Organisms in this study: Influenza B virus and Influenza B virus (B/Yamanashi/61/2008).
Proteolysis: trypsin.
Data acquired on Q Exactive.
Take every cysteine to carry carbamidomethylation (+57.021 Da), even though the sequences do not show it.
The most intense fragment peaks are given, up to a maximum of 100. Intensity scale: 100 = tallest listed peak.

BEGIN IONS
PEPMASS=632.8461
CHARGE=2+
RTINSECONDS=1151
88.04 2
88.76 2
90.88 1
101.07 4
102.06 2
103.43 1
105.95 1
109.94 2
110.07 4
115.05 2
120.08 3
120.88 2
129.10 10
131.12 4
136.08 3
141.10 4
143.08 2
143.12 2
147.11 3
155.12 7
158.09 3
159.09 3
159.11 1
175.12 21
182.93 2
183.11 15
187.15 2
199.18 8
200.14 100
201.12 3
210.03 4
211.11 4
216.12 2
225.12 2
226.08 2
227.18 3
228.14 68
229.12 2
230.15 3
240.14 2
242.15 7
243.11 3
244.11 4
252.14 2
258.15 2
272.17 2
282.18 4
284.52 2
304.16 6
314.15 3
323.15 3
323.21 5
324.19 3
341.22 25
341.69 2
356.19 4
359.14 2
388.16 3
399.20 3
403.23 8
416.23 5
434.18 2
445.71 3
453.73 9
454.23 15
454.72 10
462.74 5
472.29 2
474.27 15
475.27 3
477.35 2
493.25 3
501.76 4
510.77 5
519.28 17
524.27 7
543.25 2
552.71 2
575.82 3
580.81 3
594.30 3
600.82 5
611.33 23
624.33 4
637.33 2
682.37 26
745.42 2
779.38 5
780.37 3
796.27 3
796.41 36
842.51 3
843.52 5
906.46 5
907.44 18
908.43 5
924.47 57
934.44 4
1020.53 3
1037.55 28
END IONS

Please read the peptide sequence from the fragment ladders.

Converting the precursor at m/z 632.8461 (2+) to neutral mass gives 1263.678 Da.

Starting from water plus a proton (19.018), the y series reads from the C-terminus:
y1 175.12: +156.10 = R
y2 304.16: +129.04 = E
y3 403.23: +99.07 = V
y4 474.27: +71.04 = A
y5 611.33: +137.06 = H
y6 682.37: +71.04 = A
y7 796.41: +114.04 = N
y8 924.47: +128.06 = Q
y9 1037.55: +113.08 = L/I
From the end of the y ladder to the whole peptide (MH+): 227.13 = a gap, perhaps A + R, or L/I + N, or Q + V

b-ion ladder, read starting at the N-terminus, from a single proton (1.007):
b2 228.14: +227.13 = a gap, perhaps A + R, or L/I + N, or Q + V
b3 341.22: +113.08 = L/I

Partial sequence: [227.13]LQNAHAVER. Read L as L or I.

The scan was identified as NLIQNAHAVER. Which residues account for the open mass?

NL accounts for the 227.13 gap (calc. 227.127).
Total: 1263.668 Da calculated, 1263.678 Da from the precursor.

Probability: 99%
Marked peaks:
- 101.07: imm. Q
- 102.06: imm. E
- 110.07: imm. H
- 158.09: y1-NH3+
- 175.12: y1+
- 199.18: internal-LI-CO
- 200.14: a2+
- 201.12: internal-VE-CO
- 211.11: b2-NH3+
- 227.18: internal-LI
- 228.14: b2+
- 229.12: internal-VE
- 242.15: internal-IQ
- 243.11: internal-QN
- 304.16: y2+
- 314.15: internal-QNA
- 323.15: internal-NAH
- 323.21: b3-H2O+
- 324.19: b3-NH3+
- 341.22: b3+
- 356.19: internal-IQN
- 403.23: y3+
- 453.73: y8-H2O++
- 454.23: y8-NH3++
- 462.74: y8++
- 474.27: y4+
- 510.77: y9-NH3++
- 519.28: y9++
- 575.82: y10++
- 594.30: y5-NH3+
- 611.33: y5+
- 624.33: parent-NH3++
- 637.33: b6-NH3+
- 682.37: y6+
- 779.38: y7-NH3+
- 796.41: y7+
- 906.46: y8-H2O+
- 907.44: y8-NH3+
- 924.47: y8+
- 1020.53: y9-NH3+
- 1037.55: y9+